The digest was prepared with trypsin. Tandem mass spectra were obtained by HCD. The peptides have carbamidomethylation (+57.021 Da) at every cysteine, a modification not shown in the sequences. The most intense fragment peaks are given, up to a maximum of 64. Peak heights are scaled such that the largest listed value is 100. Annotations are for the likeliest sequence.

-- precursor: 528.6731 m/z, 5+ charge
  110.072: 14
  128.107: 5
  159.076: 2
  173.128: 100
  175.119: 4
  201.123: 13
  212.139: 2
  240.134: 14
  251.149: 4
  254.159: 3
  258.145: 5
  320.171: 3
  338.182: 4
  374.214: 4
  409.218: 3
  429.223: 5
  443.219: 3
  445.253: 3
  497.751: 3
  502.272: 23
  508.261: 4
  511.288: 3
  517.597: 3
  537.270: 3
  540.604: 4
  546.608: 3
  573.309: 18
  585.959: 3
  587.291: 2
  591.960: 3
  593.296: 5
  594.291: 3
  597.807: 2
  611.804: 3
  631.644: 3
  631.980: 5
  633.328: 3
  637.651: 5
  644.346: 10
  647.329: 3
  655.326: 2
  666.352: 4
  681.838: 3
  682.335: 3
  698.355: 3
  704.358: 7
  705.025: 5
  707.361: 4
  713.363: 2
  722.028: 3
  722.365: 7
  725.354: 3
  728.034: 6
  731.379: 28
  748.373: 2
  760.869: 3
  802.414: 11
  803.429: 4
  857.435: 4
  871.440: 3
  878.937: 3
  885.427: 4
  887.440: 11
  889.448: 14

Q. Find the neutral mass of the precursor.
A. 2638.329 Da, where the mass equals 5 times (m/z − 1.00728).

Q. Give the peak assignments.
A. y1+ +R 175.119, y3+ +QA 374.214, y4+ +A 445.253, y5+ +G 502.272, y6+ +A 573.309, y7+ +A 644.346, y8+ +S 731.379, y9+ +A 802.414, y10+ +S 889.448, y17++ 760.869, y19++ +PR 887.440, y19+++ 591.960, y20+++ +H 637.651, y22+++ +SL 704.358, y23+++ +A 728.034, b2+ +SL 201.123, b3+ +G 258.145, b23+++ 713.363, y10-H2O+ 871.440, b3-H2O+ 240.134, b6-H2O+ 511.288, a2+ 173.128, internal AS 159.076, internal LH 251.149, internal PR 254.159, internal SLH-H2O 320.171, internal SLH 338.182, internal ASLH 409.218, H immonium 110.072

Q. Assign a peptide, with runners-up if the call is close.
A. SLGSLASLHPRPGEGPGHSASAAGAQAR
Confidence: 99%

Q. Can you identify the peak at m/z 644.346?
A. The identity of the m/z 644.346 peak is y7+: the last 7 residues (AAGAQAR), charge 1+.

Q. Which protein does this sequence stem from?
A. Zinc finger protein 219 (ZNF219, Q9P2Y4), residues 445 to 472.

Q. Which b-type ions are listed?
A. b2, b3 and b23.